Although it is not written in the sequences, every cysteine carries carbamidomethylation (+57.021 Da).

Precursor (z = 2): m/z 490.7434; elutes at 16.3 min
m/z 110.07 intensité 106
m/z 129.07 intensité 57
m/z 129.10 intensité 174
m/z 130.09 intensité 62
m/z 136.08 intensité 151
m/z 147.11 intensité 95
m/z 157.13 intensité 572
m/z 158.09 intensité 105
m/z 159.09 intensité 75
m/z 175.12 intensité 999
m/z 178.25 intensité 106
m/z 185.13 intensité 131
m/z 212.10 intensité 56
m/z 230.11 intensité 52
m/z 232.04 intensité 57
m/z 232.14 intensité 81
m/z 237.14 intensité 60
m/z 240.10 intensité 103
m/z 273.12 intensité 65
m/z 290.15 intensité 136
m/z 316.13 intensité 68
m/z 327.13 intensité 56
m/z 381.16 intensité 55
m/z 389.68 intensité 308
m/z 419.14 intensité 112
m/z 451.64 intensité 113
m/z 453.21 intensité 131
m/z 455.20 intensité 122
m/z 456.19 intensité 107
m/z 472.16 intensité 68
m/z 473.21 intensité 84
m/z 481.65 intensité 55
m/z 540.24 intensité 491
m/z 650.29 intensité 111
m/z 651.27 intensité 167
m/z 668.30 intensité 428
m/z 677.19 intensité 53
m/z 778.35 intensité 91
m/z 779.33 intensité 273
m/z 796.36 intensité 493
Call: ALQQSYDR
P(correct): 99%
Theoretical neutral mass: 979.4723 Da; Precursor error: -0.1 ppm; Bond coverage: 6 of 7; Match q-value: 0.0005; Measured neutral mass: 979.472 Da; Stretches of unproven order: A1-L2
Interpreted peaks: 136.08 = Imm-Y, 157.13 = a2, 158.09 = y1-NH3, 175.12 = y1, 185.13 = b2, 273.12 = y2-NH3, 290.15 = y2, 389.68 = y6-H2O++, 453.21 = y3, 540.24 = y4, 650.29 = y5-H2O, 651.27 = y5-NH3, 668.30 = y5, 778.35 = y6-H2O, 779.33 = y6-NH3, 796.36 = y6

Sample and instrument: Derived from Moorella thermoacetica ATCC 39073. The proteins had been digested by trypsin. For these measurements the instrument was Orbitrap Fusion Lumos and fragmentation was done by HCD.